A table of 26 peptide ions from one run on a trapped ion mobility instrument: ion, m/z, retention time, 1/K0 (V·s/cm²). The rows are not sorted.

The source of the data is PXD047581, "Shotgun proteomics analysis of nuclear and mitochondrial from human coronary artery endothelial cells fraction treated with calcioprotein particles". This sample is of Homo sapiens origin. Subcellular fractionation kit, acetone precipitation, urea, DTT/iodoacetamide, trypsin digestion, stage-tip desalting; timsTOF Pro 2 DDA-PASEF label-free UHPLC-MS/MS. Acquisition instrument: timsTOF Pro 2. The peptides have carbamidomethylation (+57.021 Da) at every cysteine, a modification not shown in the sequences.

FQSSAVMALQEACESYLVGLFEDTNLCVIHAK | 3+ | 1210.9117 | 52.6 min | 1.331
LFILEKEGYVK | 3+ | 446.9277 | 26.6 min | 0.790
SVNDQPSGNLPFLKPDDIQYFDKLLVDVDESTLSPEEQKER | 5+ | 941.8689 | 51.6 min | 1.099
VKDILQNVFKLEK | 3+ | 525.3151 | 32.0 min | 0.821
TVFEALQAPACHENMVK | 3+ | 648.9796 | 27.2 min | 0.872
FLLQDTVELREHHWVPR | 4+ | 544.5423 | 30.6 min | 0.818
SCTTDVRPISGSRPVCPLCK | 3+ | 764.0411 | 16.6 min | 0.959
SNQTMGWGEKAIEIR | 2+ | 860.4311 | 24.8 min | 1.093
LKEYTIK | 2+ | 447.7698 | 9.0 min | 0.817
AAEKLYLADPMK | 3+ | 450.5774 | 21.7 min | 0.785
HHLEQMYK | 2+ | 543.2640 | 7.5 min | 0.881
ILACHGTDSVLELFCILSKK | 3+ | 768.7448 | 47.8 min | 1.006
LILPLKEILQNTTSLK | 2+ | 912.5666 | 46.9 min | 1.192
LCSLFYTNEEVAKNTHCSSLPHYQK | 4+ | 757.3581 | 24.4 min | 0.975
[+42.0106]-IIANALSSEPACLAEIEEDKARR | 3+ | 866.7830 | 44.8 min | 1.001
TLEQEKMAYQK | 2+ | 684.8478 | 9.7 min | 0.982
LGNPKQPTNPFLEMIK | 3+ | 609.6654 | 36.2 min | 0.837
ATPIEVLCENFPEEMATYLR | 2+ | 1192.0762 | 51.6 min | 1.278
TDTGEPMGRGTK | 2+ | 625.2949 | 7.1 min | 0.939
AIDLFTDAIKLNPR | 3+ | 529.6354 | 40.7 min | 0.867
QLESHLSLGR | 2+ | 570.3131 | 14.3 min | 0.916
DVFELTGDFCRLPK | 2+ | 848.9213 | 40.5 min | 1.093
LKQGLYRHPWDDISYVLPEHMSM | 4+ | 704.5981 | 41.4 min | 0.851
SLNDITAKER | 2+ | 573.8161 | 9.9 min | 0.921
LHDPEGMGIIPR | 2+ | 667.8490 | 22.5 min | 0.977
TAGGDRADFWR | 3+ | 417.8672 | 14.6 min | 0.723